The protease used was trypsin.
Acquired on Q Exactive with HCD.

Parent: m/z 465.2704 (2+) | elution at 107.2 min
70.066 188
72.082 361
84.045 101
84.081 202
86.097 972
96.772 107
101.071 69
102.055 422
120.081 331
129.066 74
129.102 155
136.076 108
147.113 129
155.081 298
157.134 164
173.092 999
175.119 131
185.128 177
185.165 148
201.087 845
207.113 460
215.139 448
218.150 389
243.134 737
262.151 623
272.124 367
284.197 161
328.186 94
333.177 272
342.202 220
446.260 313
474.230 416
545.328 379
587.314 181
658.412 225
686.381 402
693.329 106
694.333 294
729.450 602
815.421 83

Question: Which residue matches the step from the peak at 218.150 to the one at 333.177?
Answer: gap=115.027; residue=aspartate (D); residue mass=115.027

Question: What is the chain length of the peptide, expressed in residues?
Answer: Length: 9 residues.

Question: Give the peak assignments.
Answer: y1 +K (147.113), y2 +A (218.150), y3 +D (333.177), y4 +L (446.260), y5 +V (545.328), y6 +L (658.412), y7 +A (729.450), b2 +AE (201.087), b3 +A (272.124), y1-H2O (129.102), a2 (173.092), int. AL-CO (157.134), int. AL (185.128), int. ALV (284.197), int. VLD (328.186), V immonium (72.082), E-H2O immonium (84.045), K-NH3 immonium (84.081), L/I immonium (86.097), E immonium (102.055)

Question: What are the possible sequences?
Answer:
- AEALVLDAK 0.99

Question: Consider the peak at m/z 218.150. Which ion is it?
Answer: It is y2 at m/z 218.150: the last 2 residues (AK), charge 1+.

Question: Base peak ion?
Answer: m/z 173.092 is identified as a2, representing the first 2 residues (AE), charge 1+, minus CO.

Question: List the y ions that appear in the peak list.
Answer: y1, y2, y3, y4, y5, y6 and y7.